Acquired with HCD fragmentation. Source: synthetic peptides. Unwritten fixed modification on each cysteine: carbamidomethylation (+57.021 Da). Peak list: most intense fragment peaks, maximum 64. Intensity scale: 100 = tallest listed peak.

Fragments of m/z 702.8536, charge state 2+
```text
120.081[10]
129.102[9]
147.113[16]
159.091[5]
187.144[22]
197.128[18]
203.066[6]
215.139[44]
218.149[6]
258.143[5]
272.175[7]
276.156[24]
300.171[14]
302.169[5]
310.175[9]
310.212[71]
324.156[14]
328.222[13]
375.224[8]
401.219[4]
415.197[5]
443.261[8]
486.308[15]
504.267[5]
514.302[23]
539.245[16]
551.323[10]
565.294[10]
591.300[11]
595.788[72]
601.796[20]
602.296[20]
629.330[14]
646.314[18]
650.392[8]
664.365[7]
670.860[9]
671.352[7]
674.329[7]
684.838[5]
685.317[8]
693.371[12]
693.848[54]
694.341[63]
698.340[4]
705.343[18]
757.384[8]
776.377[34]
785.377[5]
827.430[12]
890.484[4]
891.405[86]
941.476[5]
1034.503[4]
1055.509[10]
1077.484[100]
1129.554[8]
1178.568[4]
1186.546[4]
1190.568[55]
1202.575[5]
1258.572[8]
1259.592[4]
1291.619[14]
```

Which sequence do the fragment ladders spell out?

Precursor (2+) at m/z 702.8536: neutral mass 1403.693 Da.

y series read C-terminus first; origin at water plus a proton (19.018):
y1 147.113: +128.095 = K
y2 276.156: +129.043 = E
y3 375.224: +99.068 = V
y4 504.267: +129.043 = E
y5 591.300: +87.033 = S
y6 705.343: +114.043 = N
y7 776.377: +71.034 = A
y8 891.405: +115.028 = D
y9 1077.484: +186.079 = W
y10 1190.568: +113.084 = L/I
y11 1291.619: +101.051 = T
From the last y ion to the whole peptide (MH+): 113.08 = L/I

Starting from a proton (1.007), the b series reads from the N-terminus:
b2 215.139: +214.132 = a gap that may be L/I + T (this step gives no order)
b3 328.222: +113.083 = L/I
b4 514.302: +186.080 = W
b5 629.330: +115.028 = D
b(n) 1129.554: +500.224 = residues not identified by this step
MH+ - H2O - last b ion: 257.14 = a gap that may be A + W, or E + K, or R + T (this step gives no order)

The match is ITLWDANSEVEK (calculated mass 1403.693 Da). The mass differences alone cannot distinguish L from I.

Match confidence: 99%
Annotation: 147.113 y1+; 276.156 y2+; 375.224 y3+; 504.267 y4+; 591.300 y5+; 705.343 y6+; 776.377 y7+; 891.405 y8+; 1077.484 y9+; 539.245 y9++; 1190.568 y10+; 595.788 y10++; 1291.619 y11+; 646.314 y11++; 215.139 b2+; 328.222 b3+; 514.302 b4+; 629.330 b5+; 1129.554 b10+; 129.102 y1-H2O+; 258.143 y2-H2O+; 197.128 b2-H2O+; 310.212 b3-H2O+; 187.144 a2+; 486.308 a4+; 693.848 prec-H2O++; 694.341 prec-NH3++; 272.175 internal LW-CO; 300.171 internal LW; 401.219 internal TLW; 415.197 internal LWD; 159.091 imm W